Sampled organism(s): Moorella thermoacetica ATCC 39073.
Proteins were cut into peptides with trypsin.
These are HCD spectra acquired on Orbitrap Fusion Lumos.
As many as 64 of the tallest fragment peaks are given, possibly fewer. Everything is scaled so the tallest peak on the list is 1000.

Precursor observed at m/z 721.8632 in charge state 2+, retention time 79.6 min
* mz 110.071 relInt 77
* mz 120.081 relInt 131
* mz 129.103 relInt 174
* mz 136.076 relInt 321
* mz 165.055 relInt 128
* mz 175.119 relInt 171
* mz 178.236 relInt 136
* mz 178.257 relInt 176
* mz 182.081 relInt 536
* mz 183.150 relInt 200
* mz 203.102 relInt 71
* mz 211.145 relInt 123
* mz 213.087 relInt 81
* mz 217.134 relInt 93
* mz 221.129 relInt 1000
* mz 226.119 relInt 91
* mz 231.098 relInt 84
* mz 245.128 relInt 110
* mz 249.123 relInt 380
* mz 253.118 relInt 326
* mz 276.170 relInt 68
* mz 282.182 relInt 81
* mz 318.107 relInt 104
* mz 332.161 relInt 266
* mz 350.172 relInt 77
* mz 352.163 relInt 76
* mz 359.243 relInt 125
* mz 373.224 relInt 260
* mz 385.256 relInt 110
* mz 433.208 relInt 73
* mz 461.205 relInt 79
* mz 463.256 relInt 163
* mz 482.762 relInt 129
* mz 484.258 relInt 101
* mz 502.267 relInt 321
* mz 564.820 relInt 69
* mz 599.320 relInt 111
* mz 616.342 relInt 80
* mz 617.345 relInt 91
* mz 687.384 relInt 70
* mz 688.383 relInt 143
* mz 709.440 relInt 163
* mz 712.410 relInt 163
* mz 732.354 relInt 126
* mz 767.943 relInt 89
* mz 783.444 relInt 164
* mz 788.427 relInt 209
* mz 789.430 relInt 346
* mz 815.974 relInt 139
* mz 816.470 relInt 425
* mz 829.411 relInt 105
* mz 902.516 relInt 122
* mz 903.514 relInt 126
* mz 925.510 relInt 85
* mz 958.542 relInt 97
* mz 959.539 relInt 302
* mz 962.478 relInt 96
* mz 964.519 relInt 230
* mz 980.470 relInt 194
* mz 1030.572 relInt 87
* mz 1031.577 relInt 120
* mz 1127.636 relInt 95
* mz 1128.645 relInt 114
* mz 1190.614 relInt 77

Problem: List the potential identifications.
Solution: {"TFTEPFKEPIAY": 0.99}

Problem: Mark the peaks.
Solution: Imm-F = 120.081 | Imm-Y = 136.076 | y1 = 182.081 | a2 = 221.129 | b2 = 249.123 | y2 = 253.118 | int. PIA = 282.182 | b3-H2O = 332.161 | b3 = 350.172 | int. PFK = 373.224 | b4-H2O = 461.205 | y4 = 463.256 | y8^2+ = 482.762 | int. EPFK = 502.267 | int. PFKEP = 599.320 | y8 = 964.519 | b8 = 980.470 | b10 = 1190.614

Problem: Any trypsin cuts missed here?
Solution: Number missed: 1, directly after K7.

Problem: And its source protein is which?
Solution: FAD dependent oxidoreductase (Moth_2310, Q2RG42), residues 311 to 322; number of other genes with the same peptide: 3.